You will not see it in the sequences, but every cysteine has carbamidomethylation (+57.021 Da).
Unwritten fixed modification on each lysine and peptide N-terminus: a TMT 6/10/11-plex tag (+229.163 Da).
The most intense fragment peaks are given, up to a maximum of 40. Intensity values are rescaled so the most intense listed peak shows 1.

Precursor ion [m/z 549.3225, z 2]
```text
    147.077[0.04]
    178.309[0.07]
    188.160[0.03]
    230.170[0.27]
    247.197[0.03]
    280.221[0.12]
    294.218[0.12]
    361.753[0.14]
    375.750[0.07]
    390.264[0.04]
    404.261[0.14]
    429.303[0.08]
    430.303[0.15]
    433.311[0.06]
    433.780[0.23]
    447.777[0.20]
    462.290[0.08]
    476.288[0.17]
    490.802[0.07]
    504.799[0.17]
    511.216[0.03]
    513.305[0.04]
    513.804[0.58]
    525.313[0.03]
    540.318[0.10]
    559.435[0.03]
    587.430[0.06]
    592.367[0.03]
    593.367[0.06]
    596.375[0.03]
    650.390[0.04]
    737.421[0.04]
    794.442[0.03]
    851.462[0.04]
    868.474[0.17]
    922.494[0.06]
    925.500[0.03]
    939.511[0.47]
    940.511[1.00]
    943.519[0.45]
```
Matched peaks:
ion	m/z
y2+	147.077
tag ion	230.170
b4++	447.777
b5++	476.288
b6++	504.799
y6+	511.216
prec-H2O++	540.318
a1+	559.435
b1+	587.430
Best match: KYGSGGA
Certainty: fairly high
Modifications: only the fixed ones
Theoretical neutral mass: 1096.6283 Da
Precursor mass error: +2.0 ppm
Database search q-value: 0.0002
Precursor neutral mass: 1096.630 Da

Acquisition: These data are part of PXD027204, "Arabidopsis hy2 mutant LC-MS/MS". Sample: Arabidopsis thaliana. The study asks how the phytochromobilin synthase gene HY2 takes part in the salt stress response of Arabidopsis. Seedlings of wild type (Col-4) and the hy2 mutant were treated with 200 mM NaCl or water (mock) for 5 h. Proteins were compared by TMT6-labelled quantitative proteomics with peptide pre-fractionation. Experimental condition: strain: Col-4; material: seedlings; genotype: wild type; medium: half-strength Murashige and Skoog, 1% sucrose, agar; fraction: 5. For digestion, trypsin was used. Which instrument and fragmentation? Orbitrap Fusion Lumos and HCD.